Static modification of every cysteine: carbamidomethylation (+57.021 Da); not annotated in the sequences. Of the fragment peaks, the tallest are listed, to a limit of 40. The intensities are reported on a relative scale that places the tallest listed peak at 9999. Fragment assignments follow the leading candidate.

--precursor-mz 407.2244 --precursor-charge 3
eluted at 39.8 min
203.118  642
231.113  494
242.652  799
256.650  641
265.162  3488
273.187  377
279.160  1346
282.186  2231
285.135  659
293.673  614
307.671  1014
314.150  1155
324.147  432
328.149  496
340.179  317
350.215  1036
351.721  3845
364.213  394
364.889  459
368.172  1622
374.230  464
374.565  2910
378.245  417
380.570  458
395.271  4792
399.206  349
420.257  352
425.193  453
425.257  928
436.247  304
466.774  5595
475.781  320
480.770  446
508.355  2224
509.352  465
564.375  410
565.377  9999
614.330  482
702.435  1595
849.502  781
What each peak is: y2 +TR[+6.0201] 282.186, y3 +L 395.271, y4 +L 508.355, y5 +G 565.377, y6 +H 702.435, y6++ 351.721, y7 +F 849.502, y7++ 425.257, b5++ 328.149, y2-NH3 265.162, y3-NH3 378.245, y8-H3PO4++ 466.774, b3-H3PO4 273.187, b4-H3PO4 420.257, b5-H3PO4++ 279.160, b6-H3PO4 614.330, b6-H3PO4++ 307.671, b7-H3PO4++ 364.213, parent-H3PO4+++ 374.565, internal FH 285.135
Candidate: GK[+4.0251]T[+79.9663]FHGLLTR[+6.0201] (99%)
Intensity explained: 79%
Protein match: Carabin (TBC1D10C, Q8IV04)
Location: 413-422

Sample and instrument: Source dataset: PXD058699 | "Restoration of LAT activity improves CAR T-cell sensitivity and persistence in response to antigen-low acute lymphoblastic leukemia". This sample is of Homo sapiens origin. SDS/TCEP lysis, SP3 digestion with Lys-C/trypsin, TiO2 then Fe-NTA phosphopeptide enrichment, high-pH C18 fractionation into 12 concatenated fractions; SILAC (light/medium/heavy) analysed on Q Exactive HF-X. The sample: strain: Jurkat (CD22BBz CAR clone) co-incubated with NALM6; material: cells; time: 15 min co-incubation; extract: phosphopeptides (TiO2 and Fe-NTA enrichment); fraction: high pH fraction 5. Proteolytic enzyme: trypsin. Spectra from Q Exactive HF-X, fragmentation method HCD.